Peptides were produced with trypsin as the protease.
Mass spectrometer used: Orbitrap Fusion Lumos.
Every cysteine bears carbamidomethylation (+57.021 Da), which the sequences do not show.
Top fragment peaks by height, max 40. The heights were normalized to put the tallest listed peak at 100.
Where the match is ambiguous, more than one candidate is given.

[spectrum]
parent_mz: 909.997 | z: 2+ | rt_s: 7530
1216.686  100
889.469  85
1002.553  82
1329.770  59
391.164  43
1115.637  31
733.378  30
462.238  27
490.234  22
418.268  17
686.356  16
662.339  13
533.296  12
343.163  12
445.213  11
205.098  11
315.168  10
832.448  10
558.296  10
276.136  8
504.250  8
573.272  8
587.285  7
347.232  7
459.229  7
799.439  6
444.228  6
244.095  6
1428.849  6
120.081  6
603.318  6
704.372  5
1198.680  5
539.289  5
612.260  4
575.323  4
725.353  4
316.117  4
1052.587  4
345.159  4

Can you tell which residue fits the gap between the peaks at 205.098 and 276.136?
A residue mass of 71.037, that of alanine (A), matches the observed gap of 71.038.

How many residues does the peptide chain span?
Length: 18 residues.

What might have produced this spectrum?
FGADVITILGVAEDASIK
Confidence in the match: high, 99%

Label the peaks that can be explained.
1216.686: y12, 889.469: y9, 1002.553: y10, 1329.770: y13, 391.164: b4, 1115.637: y11, 733.378: y7, 462.238: a5, 490.234: b5, 418.268: y4, 686.356: b7-H2O, 662.339: y6, 533.296: y5, 343.163: int. GADV, 205.098: b2, 832.448: y8, 276.136: b3, 347.232: y3, 799.439: b8-H2O, 244.095: int. GAD, 1428.849: y14, 120.081: F immonium, 603.318: b6, 704.372: b7, 1198.680: y12-H2O, 575.323: a6, 316.117: int. AED

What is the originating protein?
3-hexulose-6-phosphate synthase (SAV0570, Q99W39), residues 76 to 93.